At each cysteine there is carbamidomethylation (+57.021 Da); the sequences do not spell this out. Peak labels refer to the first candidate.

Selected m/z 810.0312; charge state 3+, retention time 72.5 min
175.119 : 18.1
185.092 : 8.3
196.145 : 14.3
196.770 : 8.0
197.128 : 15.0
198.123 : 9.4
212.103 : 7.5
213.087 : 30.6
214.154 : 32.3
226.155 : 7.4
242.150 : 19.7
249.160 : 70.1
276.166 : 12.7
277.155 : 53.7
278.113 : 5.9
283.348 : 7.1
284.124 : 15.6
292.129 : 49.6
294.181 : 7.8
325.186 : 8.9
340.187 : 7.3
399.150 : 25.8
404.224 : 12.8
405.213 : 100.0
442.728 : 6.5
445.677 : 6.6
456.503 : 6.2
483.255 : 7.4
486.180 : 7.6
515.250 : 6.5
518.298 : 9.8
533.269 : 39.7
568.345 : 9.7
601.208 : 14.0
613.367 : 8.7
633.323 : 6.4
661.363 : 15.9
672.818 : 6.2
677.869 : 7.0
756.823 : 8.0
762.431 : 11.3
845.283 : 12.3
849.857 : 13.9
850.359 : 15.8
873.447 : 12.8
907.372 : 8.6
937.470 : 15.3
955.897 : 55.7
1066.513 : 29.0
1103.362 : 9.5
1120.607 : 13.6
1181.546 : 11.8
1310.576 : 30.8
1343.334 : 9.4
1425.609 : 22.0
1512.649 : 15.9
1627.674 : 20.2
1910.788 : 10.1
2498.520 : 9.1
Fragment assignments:
175.119 y1
185.092 int. PD-CO
213.087 int. PD
214.154 int. QL-CO
242.150 int. QL
249.160 a2
276.166 y2
277.155 b2
284.124 int. PDA
292.129 int. YQ
399.150 int. PDAD
404.224 y3
405.213 b3
486.180 int. PDADS
518.298 b4
533.269 y4
601.208 int. PDADSD
661.363 y5
756.823 y12^2
849.857 y14^2
850.359 y14^2 isotope
907.372 y15^2
937.470 y7
955.897 y16^2
1066.513 y8
1181.546 y9
1310.576 y10
1425.609 y11
1512.649 y12
1627.674 y13
1910.788 y16
Candidates:
#1 IYQLPDADSDEDEEFKEQTR, probability 99%
PTMs: none | Theoretical neutral mass: 2427.0714 Da | Intensity explained: 76% | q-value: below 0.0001 | Protein: Septin (zgc:63587, A0A8C4DYZ2) | Measured neutral mass: 2427.072 Da

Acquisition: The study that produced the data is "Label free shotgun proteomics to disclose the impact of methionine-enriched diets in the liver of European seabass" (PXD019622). organism=Dicentrarchus labrax. Experimental condition: material: liver; time: 85 days of feeding. Enzyme used for proteolysis: trypsin. What were the spectra measured on? Q Exactive.